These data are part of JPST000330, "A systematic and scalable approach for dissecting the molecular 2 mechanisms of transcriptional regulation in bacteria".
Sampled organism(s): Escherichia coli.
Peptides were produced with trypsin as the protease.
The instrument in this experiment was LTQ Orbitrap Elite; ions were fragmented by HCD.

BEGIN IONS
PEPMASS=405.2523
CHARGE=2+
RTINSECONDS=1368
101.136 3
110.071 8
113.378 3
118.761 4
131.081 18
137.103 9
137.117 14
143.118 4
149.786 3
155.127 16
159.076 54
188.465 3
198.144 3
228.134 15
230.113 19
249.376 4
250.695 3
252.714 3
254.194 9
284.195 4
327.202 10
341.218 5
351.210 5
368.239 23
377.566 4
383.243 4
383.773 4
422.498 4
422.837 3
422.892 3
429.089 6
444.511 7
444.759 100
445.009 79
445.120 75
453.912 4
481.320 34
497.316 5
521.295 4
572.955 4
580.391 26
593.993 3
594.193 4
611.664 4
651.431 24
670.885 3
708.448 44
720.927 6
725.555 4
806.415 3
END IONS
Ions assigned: a(2) (131.081) | y(1)-18 (137.117) | y(1) (155.127) | b(2) (159.076) | internal GAV (228.134) | b(3) (230.113) | y(2) (254.194) | internal AVI (284.195) | internal VIN (327.202) | internal GAVI (341.218) | y(3)-17 (351.210) | y(3) (368.239) | y(4) (481.320) | y(5) (580.391) | y(6) (651.431) | y(7) (708.448)
What it could be:
#1 TGAVINVK[Label:13C(6)15N(2)] (very high, 99%)
Modifications: a heavy SILAC label on K8 | Monoisotopic mass: 808.4898 Da | Error: +0.3 ppm | Intensity explained: 45% | Species: Escherichia coli | Order taken from the database: none